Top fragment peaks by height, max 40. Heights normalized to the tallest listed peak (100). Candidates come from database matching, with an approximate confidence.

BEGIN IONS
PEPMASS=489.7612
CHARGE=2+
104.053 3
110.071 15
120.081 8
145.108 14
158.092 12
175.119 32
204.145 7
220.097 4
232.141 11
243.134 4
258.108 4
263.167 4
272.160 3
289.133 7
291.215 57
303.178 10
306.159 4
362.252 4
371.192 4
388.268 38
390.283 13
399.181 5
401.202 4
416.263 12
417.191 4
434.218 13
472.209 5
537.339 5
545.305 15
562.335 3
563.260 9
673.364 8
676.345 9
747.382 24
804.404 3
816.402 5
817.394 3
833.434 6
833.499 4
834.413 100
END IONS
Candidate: [iTRAQ4plex]-SALEQMR [0.99]
Theoretical neutral mass: 977.5086 Da
Matched intensity: 50%
Order not shown by the fragments: none
Matched peaks:
mz,ion
175.119,y1
306.159,y2
434.218,y3
563.260,y4
676.345,y5
747.382,y6
232.141,b1
303.178,b2
416.263,b3
545.305,b4
673.364,b5
804.404,b6
158.092,y1-17
289.133,y2-17
417.191,y3-17
204.145,a1
388.268,a3
243.134,int. LE
258.108,int. EQ
371.192,int. LEQ
104.053,M immonium
145.108,tag ion

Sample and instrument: Biological source: Mus musculus. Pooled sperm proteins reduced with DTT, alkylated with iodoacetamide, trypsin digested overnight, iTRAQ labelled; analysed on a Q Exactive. Sample conditions: material: sperm; itraq mix: Cmtm4 knockout and wild type. Proteins were subjected to digestion with trypsin. The instrument was Q Exactive.